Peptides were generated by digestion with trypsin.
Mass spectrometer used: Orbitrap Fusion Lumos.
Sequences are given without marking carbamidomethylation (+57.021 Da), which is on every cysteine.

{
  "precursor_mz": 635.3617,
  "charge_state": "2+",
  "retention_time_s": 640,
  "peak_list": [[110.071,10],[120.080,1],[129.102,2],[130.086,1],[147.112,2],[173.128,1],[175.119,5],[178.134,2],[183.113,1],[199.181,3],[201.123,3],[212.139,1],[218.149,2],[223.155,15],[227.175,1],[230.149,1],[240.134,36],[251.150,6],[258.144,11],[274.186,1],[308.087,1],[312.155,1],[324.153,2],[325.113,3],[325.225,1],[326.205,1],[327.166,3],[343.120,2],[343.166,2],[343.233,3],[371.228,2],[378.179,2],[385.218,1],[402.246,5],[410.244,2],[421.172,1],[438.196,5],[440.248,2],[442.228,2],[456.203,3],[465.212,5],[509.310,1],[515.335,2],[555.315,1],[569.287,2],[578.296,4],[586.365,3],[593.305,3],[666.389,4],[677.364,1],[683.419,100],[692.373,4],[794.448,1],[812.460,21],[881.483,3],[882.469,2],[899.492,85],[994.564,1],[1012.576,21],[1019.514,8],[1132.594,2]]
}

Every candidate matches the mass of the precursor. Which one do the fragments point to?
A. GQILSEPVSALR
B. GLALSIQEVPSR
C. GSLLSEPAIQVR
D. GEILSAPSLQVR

GSLLSEPAIQVR, listed as C.

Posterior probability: 0.99
Matched peaks:
- 173.13: SL-CO internal
- 175.12: y1
- 183.11: SL-H2O internal
- 199.18: LL-CO internal
- 201.12: SL internal
- 227.18: LL internal
- 230.15: a3
- 240.13: b3-H2O
- 258.14: b3
- 274.19: y2
- 343.23: a4
- 371.23: b4
- 385.22: y3-NH3
- 402.25: y3
- 440.25: b5-H2O
- 509.31: PAIQV internal
- 569.29: b6-H2O
- 586.37: y5
- 666.39: y6-NH3
- 683.42: y6
- 794.45: y7-H2O
- 812.46: y7
- 881.48: y8-H2O
- 882.47: y8-NH3
- 899.49: y8
- 994.56: y9-H2O
- 1012.58: y9